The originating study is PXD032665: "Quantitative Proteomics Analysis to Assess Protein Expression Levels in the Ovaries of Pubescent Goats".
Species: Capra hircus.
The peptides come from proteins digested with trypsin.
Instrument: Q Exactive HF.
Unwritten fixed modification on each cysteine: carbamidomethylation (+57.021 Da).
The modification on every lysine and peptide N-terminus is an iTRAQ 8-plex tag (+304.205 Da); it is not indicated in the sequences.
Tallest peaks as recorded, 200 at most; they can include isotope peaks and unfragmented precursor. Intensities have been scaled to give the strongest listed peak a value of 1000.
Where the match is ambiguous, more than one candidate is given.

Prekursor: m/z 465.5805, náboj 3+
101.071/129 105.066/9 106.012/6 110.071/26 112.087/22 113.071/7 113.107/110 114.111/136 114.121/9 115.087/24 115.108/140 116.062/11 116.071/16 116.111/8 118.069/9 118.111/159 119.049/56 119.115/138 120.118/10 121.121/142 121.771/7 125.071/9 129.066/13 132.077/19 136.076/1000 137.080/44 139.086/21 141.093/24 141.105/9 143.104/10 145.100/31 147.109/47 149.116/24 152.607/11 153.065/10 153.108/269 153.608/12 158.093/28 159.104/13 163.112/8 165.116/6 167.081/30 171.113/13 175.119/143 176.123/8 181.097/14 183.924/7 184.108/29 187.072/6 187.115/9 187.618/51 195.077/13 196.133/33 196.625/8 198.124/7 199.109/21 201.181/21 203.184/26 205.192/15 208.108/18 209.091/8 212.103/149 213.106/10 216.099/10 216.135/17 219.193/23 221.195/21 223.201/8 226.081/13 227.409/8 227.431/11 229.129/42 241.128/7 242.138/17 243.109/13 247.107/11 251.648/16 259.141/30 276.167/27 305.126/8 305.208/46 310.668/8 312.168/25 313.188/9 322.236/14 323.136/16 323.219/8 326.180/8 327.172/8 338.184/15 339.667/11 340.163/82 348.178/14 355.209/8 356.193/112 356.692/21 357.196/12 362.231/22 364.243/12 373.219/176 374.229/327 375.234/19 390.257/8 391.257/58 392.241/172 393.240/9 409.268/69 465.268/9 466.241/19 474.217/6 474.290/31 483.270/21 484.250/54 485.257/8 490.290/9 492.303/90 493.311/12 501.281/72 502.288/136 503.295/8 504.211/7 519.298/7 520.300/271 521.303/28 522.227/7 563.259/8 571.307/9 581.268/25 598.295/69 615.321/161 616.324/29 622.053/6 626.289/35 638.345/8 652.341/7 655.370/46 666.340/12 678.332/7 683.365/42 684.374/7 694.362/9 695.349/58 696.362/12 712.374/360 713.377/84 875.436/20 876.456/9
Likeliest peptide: SQYPNQPTR, 99%
Modified residues: only the fixed ones
Precursor error: -4.3 ppm
Share of listed intensity explained: 68%
Cleavages seen: 8 of 8
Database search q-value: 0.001
Protein: Nuclear receptor subfamily 2 group F member 2 (NR2F2, A0A8C2PDJ2)
Assigned peaks: imm Q (101.071) | imm R-NH3 (112.087) | tag reporter (113.107) | tag reporter (114.111) | tag reporter (114.121) | tag reporter (115.108) | tag reporter (116.111) | tag reporter (118.111) | tag reporter (119.115) | tag reporter (120.118) | tag reporter (121.121) | imm Y (136.076) | imm Y iso1 (137.080) | y1-NH3 (158.093) | internal-PT-CO (171.113) | y1 (175.119) | y1 iso1 (176.123) | internal-PT-H2O (181.097) | internal-PN-CO (184.108) | y3^2 (187.115) | internal-PT (199.109) | internal-PN (212.103) | internal-PN iso1 (213.106) | y4-H2O^2 (242.138) | internal-NQ (243.109) | y2-NH3 (259.141) | y2 (276.167) | internal-PNQ (340.163) | y6-NH3^2 (348.178) | y3-H2O (355.209) | y3-NH3 (356.193) | y3-NH3 iso1 (357.196) | y3 (373.219) | b1 (392.241) | y4-H2O (483.270) | y4-NH3 (484.250) | y4-NH3 iso1 (485.257) | y4 (501.281) | b2-H2O (502.288) | b2-H2O iso1 (503.295) | b2 (520.300) | b2 iso1 (521.303) | y5-NH3 (598.295) | y5 (615.321) | y5 iso1 (616.324) | a3 (655.370) | b3-NH3 (666.340) | b3 (683.365) | b3 iso1 (684.374) | y6-H2O (694.362) | y6-NH3 (695.349) | y6 (712.374) | y6 iso1 (713.377) | y7 (875.436) | b5-H2O (876.456)